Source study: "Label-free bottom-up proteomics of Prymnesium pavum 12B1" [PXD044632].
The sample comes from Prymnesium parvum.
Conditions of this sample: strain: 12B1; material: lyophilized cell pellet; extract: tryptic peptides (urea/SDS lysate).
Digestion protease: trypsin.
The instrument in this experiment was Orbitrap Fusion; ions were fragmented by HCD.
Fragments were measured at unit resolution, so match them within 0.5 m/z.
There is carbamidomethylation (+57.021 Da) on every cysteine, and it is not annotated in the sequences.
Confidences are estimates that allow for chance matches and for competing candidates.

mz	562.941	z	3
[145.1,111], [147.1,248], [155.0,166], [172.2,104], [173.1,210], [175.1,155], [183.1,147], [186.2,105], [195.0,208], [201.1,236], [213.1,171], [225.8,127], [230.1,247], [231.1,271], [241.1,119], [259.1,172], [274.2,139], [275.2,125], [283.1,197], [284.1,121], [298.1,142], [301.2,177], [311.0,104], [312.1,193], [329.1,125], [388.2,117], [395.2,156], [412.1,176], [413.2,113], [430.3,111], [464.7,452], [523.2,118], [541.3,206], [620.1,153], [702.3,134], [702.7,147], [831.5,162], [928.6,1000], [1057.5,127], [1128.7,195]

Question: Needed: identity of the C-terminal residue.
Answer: K, lysine.

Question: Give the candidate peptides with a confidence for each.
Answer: EEATQAEPEANELKK
Conf.: confident

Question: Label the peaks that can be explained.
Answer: 147.1 -> y(1) | 388.2 -> y(3) | 702.3 -> y(6) | 831.5 -> y(7) | 928.6 -> y(8) | 464.7 -> y(8)^2 | 1057.5 -> y(9) | 1128.7 -> y(10) | 259.1 -> b(2) | 241.1 -> b(2)-H2O | 312.1 -> b(3)-H2O | 541.3 -> b(5)-H2O | 231.1 -> a(2)

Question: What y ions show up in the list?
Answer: y1, y3, y6, y7, y8, y9 and y10.

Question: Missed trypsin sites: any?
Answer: 1 altogether: after K14.

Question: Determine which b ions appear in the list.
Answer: b2.

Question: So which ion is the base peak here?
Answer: The signal at m/z 928.6 corresponds to y(8), namely the last 8 residues (PEANELKK), charge 1+.